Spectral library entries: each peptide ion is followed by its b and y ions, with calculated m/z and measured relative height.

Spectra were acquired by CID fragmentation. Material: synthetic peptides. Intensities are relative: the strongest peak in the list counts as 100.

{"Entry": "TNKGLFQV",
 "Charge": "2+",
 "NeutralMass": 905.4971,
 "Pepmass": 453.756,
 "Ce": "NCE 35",
 "mz": [201.111, 216.098, 246.145, 331.187, 344.193, 393.213, 395.216, 401.214, 403.232, 506.297, 514.298, 563.319, 661.367, 691.414, 789.425, 805.457],
 "intensity": [4, 14, 17, 3, 12, 35, 100, 3, 3, 1, 44, 10, 42, 25, 32, 3],
 "assignment": ["b(4)++", "b(2)", "y(2)", "b(6)++", "b(3)", "y(3)", "b(7)++", "b(4)", "y(7)++", "y(4)", "b(5)", "y(5)", "b(6)", "y(6)", "b(7)", "y(7)"]}

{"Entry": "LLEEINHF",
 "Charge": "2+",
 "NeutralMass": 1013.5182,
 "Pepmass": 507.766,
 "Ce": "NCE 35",
 "mz": [227.175, 303.145, 356.218, 394.682, 417.188, 425.227, 451.224, 485.261, 530.272, 598.345, 659.315, 712.388, 788.357, 849.446, 901.441],
 "intensity": [33, 3, 7, 6, 15, 4, 8, 19, 14, 6, 22, 1, 100, 3, 6],
 "assignment": ["b(2)", "y(2)", "b(3)", "y(6)++", "y(3)", "b(7)++", "y(7)++", "b(4)", "y(4)", "b(5)", "y(5)", "b(6)", "y(6)", "b(7)", "y(7)"]}

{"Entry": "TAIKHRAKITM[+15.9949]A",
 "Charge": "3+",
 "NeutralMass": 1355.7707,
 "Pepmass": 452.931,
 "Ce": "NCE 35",
 "mz": [173.092, 338.138, 389.738, 403.731, 414.271, 472.261, 510.327, 536.308, 551.330, 560.851, 592.850, 628.369, 634.369],
 "intensity": [19, 4, 4, 4, 4, 46, 8, 35, 4, 42, 100, 12, 15],
 "assignment": ["b(2)", "y(3)", "b(7)++", "y(7)++", "b(4)", "y(8)++", "b(9)++", "y(9)++", "b(5)", "b(10)++", "y(10)++", "y(11)++", "b(11)++"]}

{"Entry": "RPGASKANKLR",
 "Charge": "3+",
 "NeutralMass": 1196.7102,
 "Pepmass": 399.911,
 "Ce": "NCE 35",
 "mz": [156.095, 175.119, 235.130, 254.161, 265.674, 288.203, 299.177, 301.193, 311.183, 334.696, 365.240, 382.220, 391.717, 408.756, 416.298, 444.275, 455.764, 469.252, 472.785, 512.307, 521.312, 530.341, 597.347, 601.378, 668.384, 729.473, 782.427],
 "intensity": [2, 30, 2, 6, 16, 37, 7, 49, 11, 28, 22, 100, 19, 7, 55, 5, 17, 41, 13, 37, 89, 59, 30, 45, 5, 1, 2],
 "assignment": ["b(3)++", "y(1)", "b(5)++", "b(2)", "y(4)++", "y(2)", "b(6)++", "y(5)++", "b(3)", "b(7)++", "y(6)++", "b(4)", "b(8)++", "y(7)++", "y(3)", "y(8)++", "b(9)++", "b(5)", "y(9)++", "b(10)++", "y(10)++", "y(4)", "b(6)", "y(5)", "b(7)", "y(6)", "b(8)"]}

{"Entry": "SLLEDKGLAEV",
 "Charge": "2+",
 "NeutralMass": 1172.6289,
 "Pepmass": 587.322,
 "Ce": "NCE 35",
 "mz": [201.123, 247.129, 314.207, 318.166, 428.742, 443.250, 464.261, 487.264, 488.271, 528.782, 543.806, 558.277, 616.366, 686.372, 731.393, 743.393, 856.477, 860.436, 927.515, 973.520, 1056.557],
 "intensity": [17, 7, 9, 8, 5, 9, 6, 26, 8, 100, 2, 6, 3, 5, 15, 5, 35, 23, 39, 27, 16],
 "assignment": ["b(2)", "y(2)", "b(3)", "y(3)", "b(8)++", "b(4)", "b(9)++", "y(9)++", "y(5)", "b(10)++", "y(10)++", "b(5)", "y(6)", "b(6)", "y(7)", "b(7)", "b(8)", "y(8)", "b(9)", "y(9)", "b(10)"]}

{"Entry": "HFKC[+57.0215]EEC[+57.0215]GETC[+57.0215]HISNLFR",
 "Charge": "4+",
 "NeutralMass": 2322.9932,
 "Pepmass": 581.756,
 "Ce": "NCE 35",
 "mz": [175.119, 285.135, 287.134, 296.168, 318.677, 322.187, 350.137, 351.655, 375.219, 383.194, 413.230, 416.176, 426.834, 435.271, 443.748, 445.215, 480.178, 496.192, 498.559, 523.764, 524.702, 525.864, 541.573, 549.314, 563.559, 573.260, 574.287, 589.224, 592.569, 630.584, 636.346, 638.809, 639.748, 667.320, 668.278, 680.629, 702.303, 717.301, 719.763, 729.652, 747.335, 749.430, 788.292, 811.856, 831.345, 876.377, 886.489, 945.372, 956.393, 991.376, 1001.914],
 "intensity": [2, 7, 1, 1, 2, 4, 1, 3, 3, 2, 3, 7, 3, 5, 16, 1, 3, 18, 4, 8, 7, 64, 3, 30, 38, 24, 9, 3, 3, 7, 100, 11, 6, 26, 9, 19, 7, 3, 33, 50, 25, 38, 37, 9, 4, 2, 5, 2, 6, 1, 3],
 "assignment": ["y(1)", "b(2)", "b(4)++", "y(7)+++", "y(5)++", "y(2)", "b(8)+++", "b(5)++", "y(6)++", "y(9)+++", "b(3)", "b(6)++", "b(10)+++", "y(3)", "y(7)++", "y(11)+++", "b(11)+++", "b(7)++", "y(12)+++", "y(8)++", "b(8)++", "b(12)+++", "y(13)+++", "y(4)", "b(13)+++", "b(4)", "y(9)++", "b(9)++", "b(14)+++", "b(15)+++", "y(5)", "y(10)++", "b(10)++", "y(11)++", "b(16)+++", "y(16)+++", "b(5)", "b(17)+++", "b(11)++", "y(17)+++", "y(12)++", "y(6)", "b(12)++", "y(13)++", "b(6)", "y(14)++", "y(7)", "b(15)++", "y(15)++", "b(7)", "b(16)++"]}

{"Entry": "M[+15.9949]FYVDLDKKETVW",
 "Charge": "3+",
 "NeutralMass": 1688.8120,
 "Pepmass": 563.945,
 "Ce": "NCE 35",
 "mz": [205.097, 295.111, 395.727, 458.174, 509.782, 514.742, 616.830, 643.310, 662.351, 672.270, 693.834, 698.361, 743.368, 771.896, 900.381, 1028.476],
 "intensity": [10, 8, 8, 10, 25, 5, 18, 5, 5, 10, 2, 100, 22, 35, 2, 2],
 "assignment": ["y(1)", "b(2)", "y(6)++", "b(3)", "y(8)++", "b(8)++", "y(10)++", "b(10)++", "y(5)", "b(5)", "b(11)++", "y(11)++", "b(12)++", "y(12)++", "b(7)", "b(8)"]}

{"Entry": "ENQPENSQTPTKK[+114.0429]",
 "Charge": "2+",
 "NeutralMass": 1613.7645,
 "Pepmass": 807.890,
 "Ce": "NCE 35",
 "mz": [261.156, 372.151, 389.251, 490.298, 587.351, 622.318, 677.815, 686.347, 688.399, 712.290, 743.368, 799.322, 816.457, 903.489, 927.380, 1017.532, 1028.428, 1125.481, 1146.575, 1226.528, 1243.628, 1354.623],
 "intensity": [14, 7, 8, 5, 78, 45, 18, 7, 27, 3, 1, 100, 1, 13, 5, 13, 11, 1, 3, 4, 56, 10],
 "assignment": ["y(1)", "b(3)", "y(2)", "y(3)", "y(4)", "y(10)++", "b(12)++", "y(11)++", "y(5)", "b(6)", "y(12)++", "b(7)", "y(6)", "y(7)", "b(8)", "y(8)", "b(9)", "b(10)", "y(9)", "b(11)", "y(10)", "b(12)"]}

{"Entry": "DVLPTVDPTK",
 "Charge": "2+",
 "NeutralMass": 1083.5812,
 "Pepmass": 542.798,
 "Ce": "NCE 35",
 "mz": [215.103, 328.187, 345.213, 379.208, 435.750, 460.240, 625.356, 660.356, 740.383, 757.409, 870.493],
 "intensity": [24, 30, 3, 19, 35, 3, 2, 2, 2, 100, 17],
 "assignment": ["b(2)", "b(3)", "y(3)", "y(7)++", "y(8)++", "y(4)", "b(6)", "y(6)", "b(7)", "y(7)", "y(8)"]}

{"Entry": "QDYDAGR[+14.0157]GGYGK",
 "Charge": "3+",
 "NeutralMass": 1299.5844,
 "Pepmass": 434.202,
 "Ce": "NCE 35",
 "mz": [204.134, 244.093, 326.182, 354.693, 367.198, 390.212, 407.156, 410.683, 424.219, 439.194, 447.725, 481.241, 522.183, 529.257, 549.236, 577.747, 586.770],
 "intensity": [1, 3, 3, 53, 2, 100, 3, 4, 5, 2, 41, 6, 2, 34, 2, 10, 13],
 "assignment": ["y(2)", "b(2)", "y(6)++", "y(7)++", "y(3)", "y(8)++", "b(3)", "b(7)++", "y(4)", "b(8)++", "y(9)++", "y(5)", "b(4)", "y(10)++", "b(10)++", "b(11)++", "y(11)++"]}

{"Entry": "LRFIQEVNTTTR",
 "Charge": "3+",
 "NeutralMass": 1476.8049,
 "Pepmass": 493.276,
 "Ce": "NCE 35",
 "mz": [175.119, 265.676, 270.192, 276.167, 296.656, 329.705, 346.190, 377.214, 394.227, 410.712, 417.261, 443.761, 474.741, 478.262, 500.782, 530.345, 531.283, 551.306, 592.305, 601.830, 658.404, 691.373, 787.446, 820.416, 886.515, 1000.557],
 "intensity": [1, 1, 2, 4, 4, 14, 4, 14, 27, 2, 2, 100, 12, 19, 2, 7, 3, 14, 85, 2, 6, 4, 24, 6, 8, 2],
 "assignment": ["y(1)", "b(4)++", "b(2)", "y(2)", "y(5)++", "b(5)++", "y(6)++", "y(3)", "b(6)++", "y(7)++", "b(3)", "b(7)++", "y(8)++", "y(4)", "b(8)++", "b(4)", "y(9)++", "b(9)++", "y(5)", "b(10)++", "b(5)", "y(6)", "b(6)", "y(7)", "b(7)", "b(8)"]}

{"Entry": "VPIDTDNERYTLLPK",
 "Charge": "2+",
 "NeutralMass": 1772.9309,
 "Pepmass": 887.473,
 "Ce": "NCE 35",
 "mz": [357.250, 425.239, 470.334, 567.319, 571.381, 602.286, 624.833, 641.314, 652.810, 675.357, 709.352, 732.870, 734.445, 755.357, 765.894, 789.412, 814.420, 837.938, 890.546, 1019.588, 1040.501, 1133.631, 1203.564, 1248.658, 1304.612, 1349.706, 1417.696, 1464.733, 1530.780, 1577.817],
 "intensity": [5, 4, 2, 3, 2, 2, 1, 9, 7, 25, 10, 8, 3, 1, 12, 6, 3, 25, 2, 2, 3, 15, 3, 3, 5, 6, 18, 5, 100, 2],
 "assignment": ["y(3)", "b(4)", "y(4)", "y(9)++", "y(5)", "b(10)++", "y(10)++", "b(6)", "b(11)++", "y(11)++", "b(12)++", "y(12)++", "y(6)", "b(7)", "b(13)++", "y(13)++", "b(14)++", "y(14)++", "y(7)", "y(8)", "b(9)", "y(9)", "b(10)", "y(10)", "b(11)", "y(11)", "b(12)", "y(12)", "b(13)", "y(13)"]}